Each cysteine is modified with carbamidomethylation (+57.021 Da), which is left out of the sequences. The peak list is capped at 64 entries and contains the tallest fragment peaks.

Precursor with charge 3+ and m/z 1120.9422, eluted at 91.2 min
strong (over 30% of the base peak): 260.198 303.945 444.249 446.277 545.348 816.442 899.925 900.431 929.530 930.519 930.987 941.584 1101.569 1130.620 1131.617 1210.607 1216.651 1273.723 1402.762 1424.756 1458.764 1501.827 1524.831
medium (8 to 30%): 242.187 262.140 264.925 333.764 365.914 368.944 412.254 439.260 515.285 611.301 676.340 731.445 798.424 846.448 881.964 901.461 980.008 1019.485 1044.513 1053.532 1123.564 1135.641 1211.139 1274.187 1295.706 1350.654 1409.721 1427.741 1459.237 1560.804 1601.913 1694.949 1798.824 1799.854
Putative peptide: KLSDASTLIGDPVELQAVVEGFQPISVVWLK and a sodium ion in place of a proton (+21.982 Da), position not fixed by the fragments (tentative)
Labelled peaks: 260.198 = y2; 446.277 = y3; 545.348 = y4; 731.445 = y6; 941.584 = y8; 1273.723 = y11; 1402.762 = y12; 1501.827 = y13; 1130.620 = y20++; 1216.651 = y22++; 242.187 = b2; 444.249 = b4; 515.285 = b5; 816.442 = b8; 929.530 = b9; 1101.569 = b11; 980.008 = b19++; 1210.607 = b23++; 798.424 = b8-H2O; 412.254 = internal LQAV

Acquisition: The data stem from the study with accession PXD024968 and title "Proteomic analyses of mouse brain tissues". The sample analysed here came from Mus musculus. Proteolysis: trypsin. Mass spectrometer Q Exactive HF, fragmentation HCD.